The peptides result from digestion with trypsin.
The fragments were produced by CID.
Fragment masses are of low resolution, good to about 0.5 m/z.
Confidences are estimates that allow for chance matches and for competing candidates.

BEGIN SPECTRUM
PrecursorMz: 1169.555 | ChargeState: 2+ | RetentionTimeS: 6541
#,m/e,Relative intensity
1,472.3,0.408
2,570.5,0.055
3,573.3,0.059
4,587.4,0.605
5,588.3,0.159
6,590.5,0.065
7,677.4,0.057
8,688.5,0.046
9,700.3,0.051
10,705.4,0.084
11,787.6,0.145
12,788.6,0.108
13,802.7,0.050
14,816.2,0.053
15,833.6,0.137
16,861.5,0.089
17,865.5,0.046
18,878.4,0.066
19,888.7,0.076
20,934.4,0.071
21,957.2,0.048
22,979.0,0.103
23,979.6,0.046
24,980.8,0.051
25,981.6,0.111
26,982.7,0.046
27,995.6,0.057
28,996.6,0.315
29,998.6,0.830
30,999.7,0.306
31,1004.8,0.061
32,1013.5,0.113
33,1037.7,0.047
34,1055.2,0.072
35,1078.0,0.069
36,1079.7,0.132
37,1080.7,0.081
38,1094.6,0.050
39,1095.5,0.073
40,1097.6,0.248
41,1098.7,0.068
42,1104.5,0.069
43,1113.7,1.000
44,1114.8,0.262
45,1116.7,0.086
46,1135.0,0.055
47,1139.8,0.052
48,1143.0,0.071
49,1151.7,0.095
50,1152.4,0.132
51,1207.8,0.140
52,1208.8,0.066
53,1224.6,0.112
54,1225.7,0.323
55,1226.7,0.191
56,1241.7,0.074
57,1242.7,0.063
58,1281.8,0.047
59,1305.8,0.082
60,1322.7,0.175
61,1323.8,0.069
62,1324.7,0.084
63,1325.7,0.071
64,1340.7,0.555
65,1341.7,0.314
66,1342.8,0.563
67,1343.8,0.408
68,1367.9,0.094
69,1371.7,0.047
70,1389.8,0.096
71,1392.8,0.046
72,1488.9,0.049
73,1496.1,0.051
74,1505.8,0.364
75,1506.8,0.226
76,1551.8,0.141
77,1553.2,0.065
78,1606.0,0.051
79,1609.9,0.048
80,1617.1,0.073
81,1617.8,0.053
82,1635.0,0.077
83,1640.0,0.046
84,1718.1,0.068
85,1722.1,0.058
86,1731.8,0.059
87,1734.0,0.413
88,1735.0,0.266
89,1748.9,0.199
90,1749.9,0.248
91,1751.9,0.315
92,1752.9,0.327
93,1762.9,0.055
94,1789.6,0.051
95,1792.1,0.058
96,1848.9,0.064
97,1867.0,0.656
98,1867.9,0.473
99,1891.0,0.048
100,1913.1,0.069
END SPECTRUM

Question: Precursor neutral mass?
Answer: Subtract 1.00728 from the m/z and multiply the result by 2: 2337.095 Da.

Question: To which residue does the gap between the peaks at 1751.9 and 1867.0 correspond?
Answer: The residue mass of aspartate (D) is 115.0, which matches the gap of 115.1.

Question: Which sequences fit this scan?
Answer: {"ALELYDQYTQDPNSIDPDLK": "very strong, 99%"}

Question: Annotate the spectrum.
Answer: y4 (472.3), y5 (587.4), y6 (700.3), y7 (787.6), y9 (998.6), y10 (1113.7), y11 (1241.7), y12 (1342.8), y13 (1505.8), y15 (1748.9), b5 (590.5), b6 (705.4), b7 (833.6), b8 (996.6), b9 (1097.6), b10 (1225.7), b11 (1340.7), b13 (1551.8), b15 (1751.9), b16 (1867.0), y9-NH3 (981.6), y10-H2O (1095.5), y11-NH3 (1224.6), y12-H2O (1324.7), y15-NH3 (1731.8), b8-NH3 (979.6), b9-H2O (1079.7), b10-H2O (1207.8), b11-H2O (1322.7), b16-H2O (1848.9), a6 (677.4), y5 M+1 (588.3), y9-NH3 M+1 (982.7), y9 M+1 (999.7), b9-H2O M+1 (1080.7), b9 M+1 (1098.7), y10 M+1 (1114.8), b10-H2O M+1 (1208.8), b10 M+1 (1226.7), y11 M+1 (1242.7), b11 M+1 (1341.7), y12 M+1 (1343.8), y13 M+1 (1506.8), y15 M+1 (1749.9), b15 M+1 (1752.9), b16 M+1 (1867.9)